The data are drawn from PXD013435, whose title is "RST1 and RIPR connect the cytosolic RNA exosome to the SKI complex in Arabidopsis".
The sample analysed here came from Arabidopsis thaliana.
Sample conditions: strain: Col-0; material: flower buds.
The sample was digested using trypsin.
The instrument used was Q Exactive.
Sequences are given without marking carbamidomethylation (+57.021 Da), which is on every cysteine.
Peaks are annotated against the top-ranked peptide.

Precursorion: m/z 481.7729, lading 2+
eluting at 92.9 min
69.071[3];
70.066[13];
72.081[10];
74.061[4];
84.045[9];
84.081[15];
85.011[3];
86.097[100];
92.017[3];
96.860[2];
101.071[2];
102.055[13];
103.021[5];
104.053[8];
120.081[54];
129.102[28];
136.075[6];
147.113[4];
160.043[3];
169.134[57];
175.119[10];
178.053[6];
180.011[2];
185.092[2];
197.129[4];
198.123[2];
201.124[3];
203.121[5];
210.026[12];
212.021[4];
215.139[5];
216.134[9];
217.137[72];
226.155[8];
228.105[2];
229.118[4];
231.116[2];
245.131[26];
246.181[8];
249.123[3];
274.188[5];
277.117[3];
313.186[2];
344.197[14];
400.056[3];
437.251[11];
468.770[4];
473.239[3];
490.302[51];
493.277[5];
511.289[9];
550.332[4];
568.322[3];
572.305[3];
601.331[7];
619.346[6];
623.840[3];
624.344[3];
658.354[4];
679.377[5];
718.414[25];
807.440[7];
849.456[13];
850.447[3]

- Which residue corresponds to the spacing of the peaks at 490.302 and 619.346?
  Peak-to-peak difference 129.044; matches glutamate (E), residue mass 129.043.

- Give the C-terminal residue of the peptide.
  Lysine (K).

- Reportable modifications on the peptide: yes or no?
  No, there is none to report.

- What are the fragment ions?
  y1 at 147.113 | y2 at 246.181 | y4 at 490.302 | y5 at 619.346 | y6 at 718.414 | y7 at 849.456 | b2 at 245.131 | b3 at 344.197 | b4 at 473.239 | y1-18 at 129.102 | y5-18 at 601.331 | a2 at 217.137 | int VE-28 at 201.124 | int MV-28 at 203.121 | int VE at 229.118 | int MV at 231.116 | immonium P at 70.066 | immonium V at 72.081 | immonium E-18 at 84.045 | immonium K-17 at 84.081 | immonium L/I at 86.097 | immonium E at 102.055 | immonium M at 104.053 | immonium F at 120.081

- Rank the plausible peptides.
  IMVEPFVK
Estimated probability: 99%
Other possibilities: none found

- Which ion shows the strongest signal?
  Identity of m/z 86.097: immonium L/I - the immonium ion of leucine or isoleucine.

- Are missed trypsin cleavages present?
  There are none.